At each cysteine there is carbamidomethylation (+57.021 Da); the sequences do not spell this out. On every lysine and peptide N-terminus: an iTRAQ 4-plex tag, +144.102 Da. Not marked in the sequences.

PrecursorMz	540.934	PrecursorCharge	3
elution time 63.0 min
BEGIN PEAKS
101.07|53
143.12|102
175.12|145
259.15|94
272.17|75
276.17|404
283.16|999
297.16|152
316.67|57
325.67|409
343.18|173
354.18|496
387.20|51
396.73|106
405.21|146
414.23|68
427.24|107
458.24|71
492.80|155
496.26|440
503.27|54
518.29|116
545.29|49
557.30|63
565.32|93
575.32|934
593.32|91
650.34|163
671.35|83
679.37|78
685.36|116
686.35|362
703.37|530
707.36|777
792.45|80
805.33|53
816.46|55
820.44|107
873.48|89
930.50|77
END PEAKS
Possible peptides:
1. GGPAS[Phospho]PGGLQGLETR, probability 0.99
PTMs: phosphorylation on S5; Molecular formula: C62[13C]3H110N20[15N]O25P; Theoretical neutral mass: 1619.7790 Da; Bond coverage: 11 of 14; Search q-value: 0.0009; Protein: Holliday junction recognition protein (HJURP, Q8NCD3); Residues: 469-483; Observed mass: 1619.780 Da
Peak assignments: {"imm(Q)": 101.07, "y1": 175.12, "b2": 259.15, "y2": 276.17, "y6-H2O++": 343.18, "y3-H2O": 387.20, "y3": 405.21, "b4": 427.24, "b5-H3PO4": 496.26, "y4": 518.29, "y5-H2O": 557.30, "y5": 575.32, "b6-H3PO4": 593.32, "b7-H3PO4": 650.34, "y6-H2O": 685.36, "y6-NH3": 686.35, "y6": 703.37, "b8-H3PO4": 707.36, "b8": 805.33, "y7": 816.46, "b9-H3PO4": 820.44, "y8": 873.48, "y9": 930.50}

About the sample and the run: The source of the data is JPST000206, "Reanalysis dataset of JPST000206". The sample under study is from Homo sapiens. Quantitative phosphoproteomics comparing a metastatic clone of the colorectal cancer cell line HCT116 with its non-metastatic parent clone. IMAC phosphopeptide enrichment, iTRAQ labelling (metastatic 116/117, parent 114/115), SCX fractionation, reversed-phase LC-MS/MS on LTQ Orbitrap Velos with HCD or CID fragmentation. Conditions of this sample: strain: HCT116; material: cells; extract: IMAC phosphopeptide enrichment; itraq mix: metastatic clone (116, 117) and non-metastatic parent clone (114, 115). Protein cleavage by trypsin. Mass spectrometer used: LTQ Orbitrap Velos.